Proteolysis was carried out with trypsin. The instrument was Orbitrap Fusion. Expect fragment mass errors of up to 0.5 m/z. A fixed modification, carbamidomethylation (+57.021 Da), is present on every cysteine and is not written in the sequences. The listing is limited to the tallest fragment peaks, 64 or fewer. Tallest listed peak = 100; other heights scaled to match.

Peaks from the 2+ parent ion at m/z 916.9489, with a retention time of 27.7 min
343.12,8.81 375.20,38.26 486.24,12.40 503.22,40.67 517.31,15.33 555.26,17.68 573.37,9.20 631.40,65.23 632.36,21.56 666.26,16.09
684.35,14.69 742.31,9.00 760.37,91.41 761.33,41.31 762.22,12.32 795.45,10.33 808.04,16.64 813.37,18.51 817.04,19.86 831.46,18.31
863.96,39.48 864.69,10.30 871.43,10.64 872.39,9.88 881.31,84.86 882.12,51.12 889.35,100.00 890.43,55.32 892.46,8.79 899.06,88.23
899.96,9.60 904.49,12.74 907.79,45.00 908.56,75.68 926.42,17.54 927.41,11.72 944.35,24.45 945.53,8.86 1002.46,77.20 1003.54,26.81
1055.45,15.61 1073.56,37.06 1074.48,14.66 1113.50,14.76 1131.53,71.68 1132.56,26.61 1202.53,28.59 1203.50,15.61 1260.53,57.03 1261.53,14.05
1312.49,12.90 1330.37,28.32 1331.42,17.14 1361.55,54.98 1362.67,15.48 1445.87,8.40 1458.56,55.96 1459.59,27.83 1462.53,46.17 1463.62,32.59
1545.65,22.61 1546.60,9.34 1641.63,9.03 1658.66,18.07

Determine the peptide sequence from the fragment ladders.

The precursor ion (m/z 916.9489, charge 2+) has a neutral mass of 1831.883 Da.

For the y series, read from the C-terminus and start from water plus a proton (19.018):
y ion 375.20: +356.18 = a gap of unknown composition
y ion 503.22: +128.02 = K/Q
y ion 631.40: +128.18 = K/Q
y ion 760.37: +128.97 = E
y ion 889.35: +128.98 = E
y ion 1002.46: +113.11 = L/I
y ion 1131.53: +129.07 = E
y ion 1260.53: +129.00 = E
y ion 1361.55: +101.02 = T
y ion 1462.53: +100.98 = T
Last y -> MH+ (whole peptide): 370.36 = a gap of unknown composition

Start at 1.007 (a proton) and follow the b series from the N-terminus:
b ion 573.37: +572.36 = a gap of unknown composition
b ion 944.35: +370.98 = a gap of unknown composition
b ion 1073.56: +129.21 = E
b ion 1202.53: +128.97 = E
b ion 1458.56: +256.03 = tentatively K/Q + K/Q
b ion 1545.65: +87.09 = S
b ion 1658.66: +113.01 = L/I
From: last b ion; to: whole peptide (MH+ - H2O); difference: 156.22 = R

From these steps alone: [gap 370.36]TTEELEE(K/Q)(K/Q)SLR. Any L could be I.

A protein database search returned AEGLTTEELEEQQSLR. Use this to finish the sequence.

AEGL weighs 370.185, for the gap of 370.36.
Calculated mass 1831.880 Da; observed 1831.883 Da.

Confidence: near certain
Ion assignments: 375.20: y3, 503.22: y4, 631.40: y5, 760.37: y6, 889.35: y7, 1002.46: y8, 1131.53: y9, 1260.53: y10, 1361.55: y11, 1462.53: y12, 817.04: y14^2, 881.31: y15^2, 573.37: b6, 944.35: b9, 1073.56: b10, 1202.53: b11, 1458.56: b13, 1545.65: b14, 1658.66: b15, 486.24: y4-NH3, 742.31: y6-H2O, 871.43: y7-H2O, 1113.50: y9-H2O, 555.26: b6-H2O, 684.35: b7-H2O, 813.37: b8-H2O, 926.42: b9-H2O, 1055.45: b10-H2O, 1312.49: b12-H2O, 1641.63: b15-NH3, 343.12: a4, 907.79: precursor-H2O^2, 632.36: y5 iso1, 761.33: y6 iso1, 890.43: y7 iso1, 927.41: b9-H2O iso1, 945.53: b9 iso1, 1003.54: y8 iso1, 1074.48: b10 iso1, 1132.56: y9 iso1, 1203.50: b11 iso1, 1261.53: y10 iso1, 1362.67: y11 iso1, 1459.59: b13 iso1, 1463.62: y12 iso1, 1546.60: b14 iso1